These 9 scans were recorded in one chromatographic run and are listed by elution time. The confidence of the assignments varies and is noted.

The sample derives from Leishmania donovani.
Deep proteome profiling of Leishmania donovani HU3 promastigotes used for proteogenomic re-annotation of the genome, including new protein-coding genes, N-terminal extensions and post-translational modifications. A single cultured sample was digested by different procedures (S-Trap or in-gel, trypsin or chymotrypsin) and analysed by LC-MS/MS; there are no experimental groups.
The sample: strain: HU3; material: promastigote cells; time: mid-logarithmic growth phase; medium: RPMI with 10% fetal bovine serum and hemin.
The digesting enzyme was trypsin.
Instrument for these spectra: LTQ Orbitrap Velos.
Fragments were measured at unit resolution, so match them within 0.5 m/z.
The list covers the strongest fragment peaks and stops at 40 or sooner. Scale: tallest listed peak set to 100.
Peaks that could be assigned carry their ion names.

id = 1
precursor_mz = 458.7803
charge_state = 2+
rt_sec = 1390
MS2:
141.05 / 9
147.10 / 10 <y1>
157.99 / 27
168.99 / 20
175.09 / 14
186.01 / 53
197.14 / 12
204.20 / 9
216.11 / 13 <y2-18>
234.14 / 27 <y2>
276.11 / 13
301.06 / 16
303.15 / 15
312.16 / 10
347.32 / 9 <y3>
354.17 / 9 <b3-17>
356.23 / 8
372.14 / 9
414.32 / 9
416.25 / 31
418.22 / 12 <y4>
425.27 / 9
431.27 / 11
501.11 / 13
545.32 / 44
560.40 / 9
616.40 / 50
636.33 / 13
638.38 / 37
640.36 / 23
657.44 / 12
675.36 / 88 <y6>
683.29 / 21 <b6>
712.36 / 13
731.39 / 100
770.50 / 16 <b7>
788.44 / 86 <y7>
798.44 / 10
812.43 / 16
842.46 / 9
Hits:
* KLEQALSK	probable, 95%
Mods: none
Intensity explained: 32%

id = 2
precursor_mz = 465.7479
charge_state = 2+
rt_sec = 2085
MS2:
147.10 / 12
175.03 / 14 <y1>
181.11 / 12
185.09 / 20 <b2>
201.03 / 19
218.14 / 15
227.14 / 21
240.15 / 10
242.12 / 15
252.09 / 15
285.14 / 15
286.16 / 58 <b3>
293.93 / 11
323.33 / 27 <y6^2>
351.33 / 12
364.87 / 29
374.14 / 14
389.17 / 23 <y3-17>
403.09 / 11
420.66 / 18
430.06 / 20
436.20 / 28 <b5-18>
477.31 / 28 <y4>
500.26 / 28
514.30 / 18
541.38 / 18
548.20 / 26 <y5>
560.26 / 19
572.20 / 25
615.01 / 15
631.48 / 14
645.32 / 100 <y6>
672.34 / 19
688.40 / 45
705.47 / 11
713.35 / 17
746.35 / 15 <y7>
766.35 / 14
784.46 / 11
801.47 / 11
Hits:
* ALTPAAC[Carbamidomethyl]AR	probable, 90%
Mods: carbamidomethylation on C7
Intensity explained: 40%

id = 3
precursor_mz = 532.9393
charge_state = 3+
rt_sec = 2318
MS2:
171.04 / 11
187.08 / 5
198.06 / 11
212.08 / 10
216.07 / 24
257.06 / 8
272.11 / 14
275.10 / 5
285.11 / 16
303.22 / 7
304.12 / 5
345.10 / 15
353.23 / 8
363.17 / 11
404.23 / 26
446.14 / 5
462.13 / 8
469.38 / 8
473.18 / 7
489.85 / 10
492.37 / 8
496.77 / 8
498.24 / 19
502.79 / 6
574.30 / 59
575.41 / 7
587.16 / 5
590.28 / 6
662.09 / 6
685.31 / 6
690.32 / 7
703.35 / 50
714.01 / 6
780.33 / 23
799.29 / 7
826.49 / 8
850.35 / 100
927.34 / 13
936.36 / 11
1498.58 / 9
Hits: no confident match

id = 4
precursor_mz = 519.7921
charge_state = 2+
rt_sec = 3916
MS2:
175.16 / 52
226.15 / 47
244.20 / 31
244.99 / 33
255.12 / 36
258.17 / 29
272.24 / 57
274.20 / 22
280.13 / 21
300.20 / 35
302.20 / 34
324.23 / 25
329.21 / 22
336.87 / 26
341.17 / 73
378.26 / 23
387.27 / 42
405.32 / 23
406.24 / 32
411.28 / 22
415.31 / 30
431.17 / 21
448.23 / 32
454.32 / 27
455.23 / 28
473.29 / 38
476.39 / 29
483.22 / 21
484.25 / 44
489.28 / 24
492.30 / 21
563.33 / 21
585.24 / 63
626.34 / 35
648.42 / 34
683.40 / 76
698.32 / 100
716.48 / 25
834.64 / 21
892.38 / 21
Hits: no peptide assigned

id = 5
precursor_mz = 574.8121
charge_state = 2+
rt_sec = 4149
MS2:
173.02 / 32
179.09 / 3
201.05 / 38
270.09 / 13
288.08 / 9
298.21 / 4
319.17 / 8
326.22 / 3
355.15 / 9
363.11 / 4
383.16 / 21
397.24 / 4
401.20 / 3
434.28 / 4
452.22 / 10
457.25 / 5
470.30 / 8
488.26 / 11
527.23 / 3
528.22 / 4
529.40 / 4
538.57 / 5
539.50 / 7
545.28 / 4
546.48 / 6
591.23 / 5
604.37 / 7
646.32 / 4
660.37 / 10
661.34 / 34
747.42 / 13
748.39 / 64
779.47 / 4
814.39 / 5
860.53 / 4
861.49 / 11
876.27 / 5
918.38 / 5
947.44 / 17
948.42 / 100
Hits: none found

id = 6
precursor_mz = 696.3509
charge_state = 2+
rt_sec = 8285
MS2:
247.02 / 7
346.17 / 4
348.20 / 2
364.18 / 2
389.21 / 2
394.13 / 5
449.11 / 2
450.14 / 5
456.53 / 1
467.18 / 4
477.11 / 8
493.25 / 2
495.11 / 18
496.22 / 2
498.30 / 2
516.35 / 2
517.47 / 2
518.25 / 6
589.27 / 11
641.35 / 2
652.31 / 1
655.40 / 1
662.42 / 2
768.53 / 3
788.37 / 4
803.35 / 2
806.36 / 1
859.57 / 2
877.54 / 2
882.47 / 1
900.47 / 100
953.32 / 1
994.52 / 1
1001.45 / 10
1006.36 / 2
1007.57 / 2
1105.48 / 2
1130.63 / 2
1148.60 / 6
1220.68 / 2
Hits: not identified

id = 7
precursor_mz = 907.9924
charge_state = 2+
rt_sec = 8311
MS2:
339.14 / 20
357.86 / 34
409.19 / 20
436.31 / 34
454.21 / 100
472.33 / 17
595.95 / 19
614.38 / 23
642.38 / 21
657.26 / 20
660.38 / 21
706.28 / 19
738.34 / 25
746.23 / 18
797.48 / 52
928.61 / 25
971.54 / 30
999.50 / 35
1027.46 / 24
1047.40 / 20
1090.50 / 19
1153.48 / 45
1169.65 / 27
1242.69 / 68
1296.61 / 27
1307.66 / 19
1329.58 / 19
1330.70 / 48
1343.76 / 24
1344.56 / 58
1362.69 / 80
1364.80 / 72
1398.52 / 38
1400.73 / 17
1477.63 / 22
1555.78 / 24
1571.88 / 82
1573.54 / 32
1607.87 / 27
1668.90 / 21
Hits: no peptide assigned

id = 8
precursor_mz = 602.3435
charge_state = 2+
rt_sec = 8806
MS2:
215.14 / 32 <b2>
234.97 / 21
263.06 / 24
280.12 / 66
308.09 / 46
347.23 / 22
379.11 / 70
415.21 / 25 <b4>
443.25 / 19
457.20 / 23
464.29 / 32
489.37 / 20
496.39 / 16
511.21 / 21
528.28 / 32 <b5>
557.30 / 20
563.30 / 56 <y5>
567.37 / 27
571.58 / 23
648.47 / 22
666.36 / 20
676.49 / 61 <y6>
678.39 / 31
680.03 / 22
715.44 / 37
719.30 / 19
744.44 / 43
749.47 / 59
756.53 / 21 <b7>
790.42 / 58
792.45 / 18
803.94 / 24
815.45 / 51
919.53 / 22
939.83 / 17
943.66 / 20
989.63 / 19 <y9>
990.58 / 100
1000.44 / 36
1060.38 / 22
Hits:
* LTAELLDVMAK	possible, 60%

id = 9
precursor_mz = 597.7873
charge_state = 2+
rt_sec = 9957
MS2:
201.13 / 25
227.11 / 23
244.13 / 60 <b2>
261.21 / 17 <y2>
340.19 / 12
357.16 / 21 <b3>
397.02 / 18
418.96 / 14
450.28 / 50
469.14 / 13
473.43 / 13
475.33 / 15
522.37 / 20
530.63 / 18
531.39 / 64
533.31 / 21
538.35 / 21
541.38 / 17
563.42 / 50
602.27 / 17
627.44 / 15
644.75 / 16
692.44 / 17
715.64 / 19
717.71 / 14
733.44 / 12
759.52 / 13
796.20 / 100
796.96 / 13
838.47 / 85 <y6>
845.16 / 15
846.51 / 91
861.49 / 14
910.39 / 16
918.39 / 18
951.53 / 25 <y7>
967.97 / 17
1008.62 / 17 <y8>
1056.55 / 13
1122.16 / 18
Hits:
* WGIFDWENK	likely, 80%